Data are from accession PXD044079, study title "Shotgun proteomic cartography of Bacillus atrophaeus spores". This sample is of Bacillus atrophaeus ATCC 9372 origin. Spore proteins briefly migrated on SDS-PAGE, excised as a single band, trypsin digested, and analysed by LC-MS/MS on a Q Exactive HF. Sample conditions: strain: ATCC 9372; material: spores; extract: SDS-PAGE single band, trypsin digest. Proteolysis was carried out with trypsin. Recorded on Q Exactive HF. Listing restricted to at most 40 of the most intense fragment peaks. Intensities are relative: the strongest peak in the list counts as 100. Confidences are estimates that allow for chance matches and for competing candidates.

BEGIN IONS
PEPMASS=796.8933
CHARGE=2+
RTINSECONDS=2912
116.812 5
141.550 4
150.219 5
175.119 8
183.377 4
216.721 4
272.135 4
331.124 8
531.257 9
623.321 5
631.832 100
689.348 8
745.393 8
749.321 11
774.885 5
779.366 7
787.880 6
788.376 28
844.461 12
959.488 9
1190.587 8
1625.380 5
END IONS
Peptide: SQDFRDVTIQNNR, probability 99%
Modified residues: none; Calculated monoisotopic mass: 1591.7703 Da; Error: +1.1 ppm; Matched intensity: 85%; From protein: Uncharacterized protein (BATR1942_03655, A0ABM5LV06); Position in protein: 411-423; Species: Bacillus atrophaeus; Measured neutral mass: 1591.772 Da; Order taken from the database: S1-Q2, F4-R5, T8-I9
Fragment ions: y1 (175.12) | y2-NH3 (272.14) | b3 (331.12) | y4 (531.26) | y10-NH3++ (623.32) | y10++ (631.83) | y11++ (689.35) | y6 (745.39) | b6 (749.32) | p-H2O++ (787.88) | p-NH3++ (788.38) | y7 (844.46) | y8 (959.49) | b10 (1190.59)